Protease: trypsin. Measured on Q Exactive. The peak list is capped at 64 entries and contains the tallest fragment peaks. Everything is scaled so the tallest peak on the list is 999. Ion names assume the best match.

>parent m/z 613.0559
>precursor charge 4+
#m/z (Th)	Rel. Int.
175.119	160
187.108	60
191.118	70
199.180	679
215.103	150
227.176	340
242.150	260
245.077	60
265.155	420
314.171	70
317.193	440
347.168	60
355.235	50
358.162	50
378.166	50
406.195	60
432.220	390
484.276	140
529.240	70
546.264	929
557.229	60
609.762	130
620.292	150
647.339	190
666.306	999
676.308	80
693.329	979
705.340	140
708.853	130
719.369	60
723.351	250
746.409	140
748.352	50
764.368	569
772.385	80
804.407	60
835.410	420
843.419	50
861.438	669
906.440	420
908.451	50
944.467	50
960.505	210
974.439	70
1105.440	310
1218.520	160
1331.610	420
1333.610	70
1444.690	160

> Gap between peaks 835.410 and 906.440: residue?
The two peaks differ by 71.030; this matches alanine (A), residue mass 71.037.

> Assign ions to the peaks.
m/z 175.119: y1+ +R
m/z 317.193: y3+ +AA
m/z 432.220: y4+ +D
m/z 546.264: y5+ +N
m/z 693.329: y6+ +F
m/z 347.168: y6++
m/z 764.368: y7+ +A
m/z 835.410: y8+ +A
m/z 906.440: y9+ +A
m/z 227.176: b2+ +LL
m/z 843.419: b7+
m/z 974.439: b8+ +M
m/z 1331.610: b11+ +LED
m/z 666.306: b11++
m/z 1444.690: b12+ +L
m/z 772.385: b13++ +V
m/z 529.240: y5-NH3+
m/z 676.308: y6-NH3+
m/z 199.180: a2+
m/z 242.150: VAA internal
m/z 245.077: ED internal
m/z 355.235: LVAA internal
m/z 358.162: LED internal

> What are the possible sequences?
#1 LLEDDKEMLEDLVAAAFNDAAR [99%]

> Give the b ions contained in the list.
b2, b7, b8, b11, b12 and b13.

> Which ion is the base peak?
The m/z 666.306 peak is b11++, meaning the first 11 residues (LLEDDKEMLED), charge 2+.

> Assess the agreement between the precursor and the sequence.
The calculated m/z comes out at 613.0533, for an error of +4.2 ppm.

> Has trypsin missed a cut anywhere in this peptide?
Count: 1. Location: after K6.